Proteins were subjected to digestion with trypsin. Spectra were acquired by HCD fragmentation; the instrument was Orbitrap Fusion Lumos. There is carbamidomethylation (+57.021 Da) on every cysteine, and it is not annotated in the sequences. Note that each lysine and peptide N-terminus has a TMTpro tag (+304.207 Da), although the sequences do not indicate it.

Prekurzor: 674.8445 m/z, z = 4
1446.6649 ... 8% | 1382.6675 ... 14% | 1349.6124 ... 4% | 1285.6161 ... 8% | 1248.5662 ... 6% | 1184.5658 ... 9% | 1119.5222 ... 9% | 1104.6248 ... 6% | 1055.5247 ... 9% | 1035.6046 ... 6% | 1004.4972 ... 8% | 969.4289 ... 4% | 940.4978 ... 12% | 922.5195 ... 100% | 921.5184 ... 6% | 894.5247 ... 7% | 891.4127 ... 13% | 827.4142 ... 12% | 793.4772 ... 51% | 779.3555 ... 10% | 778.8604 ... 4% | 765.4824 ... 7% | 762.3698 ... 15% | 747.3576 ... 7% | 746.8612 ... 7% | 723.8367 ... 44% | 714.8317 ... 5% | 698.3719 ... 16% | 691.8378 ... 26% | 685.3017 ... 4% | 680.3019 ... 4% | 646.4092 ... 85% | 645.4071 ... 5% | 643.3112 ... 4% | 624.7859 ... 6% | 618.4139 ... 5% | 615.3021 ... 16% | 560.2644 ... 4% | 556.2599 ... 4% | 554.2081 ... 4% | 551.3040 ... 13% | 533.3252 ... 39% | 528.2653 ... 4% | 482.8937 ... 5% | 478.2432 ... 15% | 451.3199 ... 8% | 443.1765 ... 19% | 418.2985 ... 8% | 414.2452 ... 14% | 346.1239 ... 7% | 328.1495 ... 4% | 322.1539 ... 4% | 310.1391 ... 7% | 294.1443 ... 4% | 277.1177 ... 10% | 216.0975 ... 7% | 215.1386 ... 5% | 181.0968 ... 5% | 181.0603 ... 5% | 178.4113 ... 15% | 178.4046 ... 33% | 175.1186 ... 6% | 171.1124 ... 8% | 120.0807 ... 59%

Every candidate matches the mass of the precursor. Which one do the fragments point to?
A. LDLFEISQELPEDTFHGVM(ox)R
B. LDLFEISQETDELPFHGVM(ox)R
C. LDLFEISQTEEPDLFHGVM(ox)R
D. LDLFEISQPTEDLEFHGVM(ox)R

D, namely LDLFEISQPTEDLEFHGVM(ox)R. The b and y ions that match come to 14 for A, 14 for B, 14 for C and 21 for D.

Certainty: 99%
Identified fragments:
| m/z | ion |
|---|---|
| 120.0807 | imm. F |
| 175.1186 | y1 |
| 216.0975 | int. SQ |
| 277.1177 | int. FE |
| 310.1391 | int. PTE-H2O |
| 322.1539 | y2 |
| 328.1495 | int. PTE |
| 346.1239 | int. TED |
| 414.2452 | y4-CH4SO |
| 418.2985 | b1 |
| 443.1765 | int. PTED |
| 478.2432 | y4 |
| 482.8937 | y12 3+ |
| 528.2653 | y9-CH4SO 2+ |
| 533.3252 | b2 |
| 551.3040 | y5-CH4SO |
| 556.2599 | int. PTEDL |
| 560.2644 | y9 2+ |
| 615.3021 | y5 |
| 618.4139 | a3 |
| 624.7859 | y10 2+ |
| 646.4092 | b3 |
| 685.3017 | int. PTEDLE |
| 691.8378 | y12-CH4SO 2+ |
| 698.3719 | y6-CH4SO |
| 714.8317 | y12-H2O 2+ |
| 723.8367 | y12 2+ |
| 762.3698 | y6 |
| 765.4824 | a4 |
| 778.8604 | y13-H2O 2+ |
| 779.3555 | y13-NH3 2+ |
| 793.4772 | b4 |
| 827.4142 | y7-CH4SO |
| 891.4127 | y7 |
| 894.5247 | a5 |
| 922.5195 | b5 |
| 940.4978 | y8-CH4SO |
| 1004.4972 | y8 |
| 1035.6046 | b6 |
| 1055.5247 | y9-CH4SO |
| 1104.6248 | b7-H2O |
| 1119.5222 | y9 |
| 1184.5658 | y10-CH4SO |
| 1248.5662 | y10 |
| 1285.6161 | y11-CH4SO |
| 1349.6124 | y11 |
| 1382.6675 | y12-CH4SO |
| 1446.6649 | y12 |